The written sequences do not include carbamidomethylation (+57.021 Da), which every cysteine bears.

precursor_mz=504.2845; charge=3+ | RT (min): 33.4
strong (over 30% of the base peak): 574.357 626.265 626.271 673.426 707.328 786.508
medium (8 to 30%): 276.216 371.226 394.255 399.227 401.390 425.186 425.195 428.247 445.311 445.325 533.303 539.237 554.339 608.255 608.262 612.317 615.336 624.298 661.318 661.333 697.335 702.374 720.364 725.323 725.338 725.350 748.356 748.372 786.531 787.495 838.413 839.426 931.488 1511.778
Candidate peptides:
  THWNSVLVEGLKK | very strong
Modified residues: none; Chemical formula: C69H111N19O19; Calculated mass: 1509.8304 Da; Mass error: +0.9 ppm; Share of listed intensity explained: 56%; Stretches of unproven order: T1-W3, G10-K13
Fragment assignments: 399.227 internal LVEG, 425.195 b3+, 445.311 y4+, 539.237 b4+, 574.357 y5+, 608.255 b5-H2O+, 626.271 b5+, 673.426 y6+, 707.328 b6-H2O+, 725.338 b6+, 786.508 y7+, 838.413 b7+

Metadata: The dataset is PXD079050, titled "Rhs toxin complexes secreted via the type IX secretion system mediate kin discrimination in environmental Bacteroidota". Sample from Chryseobacterium nematophagum. The sample: material: culture supernatant (secreted proteins); genotype: wild type; time: overnight culture; extract: TCA precipitation. Proteolysis: trypsin. Acquired on timsTOF HT.